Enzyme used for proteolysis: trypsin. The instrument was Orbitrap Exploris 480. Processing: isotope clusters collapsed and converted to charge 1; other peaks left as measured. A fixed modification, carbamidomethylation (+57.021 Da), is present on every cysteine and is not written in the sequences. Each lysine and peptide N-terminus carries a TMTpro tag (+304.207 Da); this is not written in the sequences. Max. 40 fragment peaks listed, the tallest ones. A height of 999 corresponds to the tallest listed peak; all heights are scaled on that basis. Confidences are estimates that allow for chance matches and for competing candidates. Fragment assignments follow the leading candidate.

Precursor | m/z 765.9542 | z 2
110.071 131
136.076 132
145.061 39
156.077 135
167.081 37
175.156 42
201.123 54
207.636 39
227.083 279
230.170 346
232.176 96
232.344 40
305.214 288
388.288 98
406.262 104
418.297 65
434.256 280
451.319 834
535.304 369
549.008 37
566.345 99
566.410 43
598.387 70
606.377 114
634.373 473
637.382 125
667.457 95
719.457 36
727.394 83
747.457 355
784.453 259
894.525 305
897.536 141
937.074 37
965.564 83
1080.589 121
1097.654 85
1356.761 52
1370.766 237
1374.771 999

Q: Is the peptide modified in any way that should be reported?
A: No modifications to list.

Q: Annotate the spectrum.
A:
m/z 451.319: y1
m/z 634.373: b3
m/z 535.304: b2
m/z 747.457: b4
m/z 894.525: b5
m/z 305.214: intact tag
m/z 434.256: b1
m/z 784.453: y4
m/z 897.536: y5
m/z 637.382: y3
m/z 1080.589: b7
m/z 606.377: a3
m/z 406.262: a1
m/z 566.345: y2
m/z 1097.654: y7
m/z 965.564: b6
m/z 201.123: internal-TV
m/z 719.457: a4

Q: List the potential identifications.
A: ETVIFADK (prob. 0.99)

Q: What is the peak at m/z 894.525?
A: The signal at m/z 894.525 is annotated b5: the first 5 residues (ETVIF), charge 1+.

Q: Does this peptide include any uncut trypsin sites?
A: None present.

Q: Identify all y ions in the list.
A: y1, y2, y3, y4, y5 and y7.